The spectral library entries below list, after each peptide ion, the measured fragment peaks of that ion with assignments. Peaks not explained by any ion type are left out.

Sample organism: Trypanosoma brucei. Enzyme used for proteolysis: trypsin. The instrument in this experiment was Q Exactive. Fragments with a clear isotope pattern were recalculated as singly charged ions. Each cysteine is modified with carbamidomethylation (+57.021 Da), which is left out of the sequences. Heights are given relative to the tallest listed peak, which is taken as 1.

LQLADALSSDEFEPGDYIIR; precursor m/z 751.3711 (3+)
102.056|0.050 imm E
120.081|0.265 imm F
136.076|0.033 imm Y
175.119|0.061 y1
242.150|0.095 b2
245.077|0.034 internal-DE
249.124|0.021 internal-EF-28
270.109|0.028 internal-PGD
277.119|0.057 internal-EF
288.204|0.034 y2
300.156|0.024 internal-LAD
332.109|0.020 internal-SDE
355.234|0.024 b3
371.193|0.027 internal-LADA
401.287|0.025 y3
419.140|0.017 internal-SSDE
433.175|0.016 internal-PGDY
541.300|0.019 b5
546.259|0.016 internal-PGDYI
564.352|0.132 y4
595.312|0.017 b6-17
612.337|0.058 b6
679.383|0.040 y5
725.422|0.048 b7
736.399|0.111 y6
812.455|0.020 b8
833.453|1.000 y7
944.485|0.030 y8-18
962.496|0.101 y8
1014.515|0.016 b10
1109.564|0.070 y9
1143.552|0.037 b11
Est. probability: 99%

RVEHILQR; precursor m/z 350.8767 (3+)
101.072|0.049 imm Q
102.056|0.083 imm E
110.072|0.885 imm H
112.087|0.087 imm R-17
158.092|0.087 y1-17
175.119|0.652 y1
242.149|0.046 internal-LQ
256.177|0.065 b2
286.150|0.085 y2-17
303.179|0.178 y2
357.224|0.122 a3
385.219|0.596 b3
399.233|0.061 y3-17
416.261|0.929 y3
494.285|0.204 a4
522.279|1.000 b4
529.346|0.336 y4
635.365|0.074 b5
1050.615|0.208 p
Est. probability: 99%